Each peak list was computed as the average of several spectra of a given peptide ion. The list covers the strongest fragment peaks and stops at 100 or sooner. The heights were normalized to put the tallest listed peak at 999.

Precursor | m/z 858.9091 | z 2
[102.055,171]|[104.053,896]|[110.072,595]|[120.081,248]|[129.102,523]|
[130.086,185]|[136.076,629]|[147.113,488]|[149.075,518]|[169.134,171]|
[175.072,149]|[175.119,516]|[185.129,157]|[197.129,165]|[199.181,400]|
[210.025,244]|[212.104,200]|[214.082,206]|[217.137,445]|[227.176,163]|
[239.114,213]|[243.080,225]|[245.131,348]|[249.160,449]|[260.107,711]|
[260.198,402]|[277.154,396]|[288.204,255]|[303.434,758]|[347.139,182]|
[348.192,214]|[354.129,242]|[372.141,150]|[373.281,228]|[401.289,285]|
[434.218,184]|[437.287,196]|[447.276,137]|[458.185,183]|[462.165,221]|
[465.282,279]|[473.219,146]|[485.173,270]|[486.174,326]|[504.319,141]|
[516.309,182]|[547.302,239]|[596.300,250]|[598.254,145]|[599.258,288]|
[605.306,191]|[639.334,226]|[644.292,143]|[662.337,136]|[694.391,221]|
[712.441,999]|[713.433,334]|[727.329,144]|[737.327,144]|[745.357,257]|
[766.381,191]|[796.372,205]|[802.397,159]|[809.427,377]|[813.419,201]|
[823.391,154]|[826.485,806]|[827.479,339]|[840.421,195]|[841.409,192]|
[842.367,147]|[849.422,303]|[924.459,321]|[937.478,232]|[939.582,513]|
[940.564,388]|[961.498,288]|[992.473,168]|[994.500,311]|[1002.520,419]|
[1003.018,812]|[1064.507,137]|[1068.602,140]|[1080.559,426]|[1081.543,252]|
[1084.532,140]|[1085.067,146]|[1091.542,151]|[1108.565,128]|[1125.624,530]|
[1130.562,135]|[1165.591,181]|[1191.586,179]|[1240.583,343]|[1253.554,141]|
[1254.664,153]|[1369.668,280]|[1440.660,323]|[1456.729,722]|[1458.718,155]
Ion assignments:
175.119,y1
288.204,y2
401.289,y3
516.309,y4
712.441,y6
826.485,y7
939.582,y8
1068.602,y9
1125.624,y10
1254.664,y11
1369.668,y12
1456.729,y13
243.080,b2-H2O
102.055,immonium E
104.053,immonium M
713.433,y6 M+1
827.479,y7 M+1
Proposed sequence: MQ(deam)SDEGEINPVDILR, confident
Modified residues: deamidation on Q2
Share of listed intensity explained: 25%
Order taken from the database: M1-Q2, P10-V11

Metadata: Sample organism: Escherichia coli. Peptides were fragmented with HCD.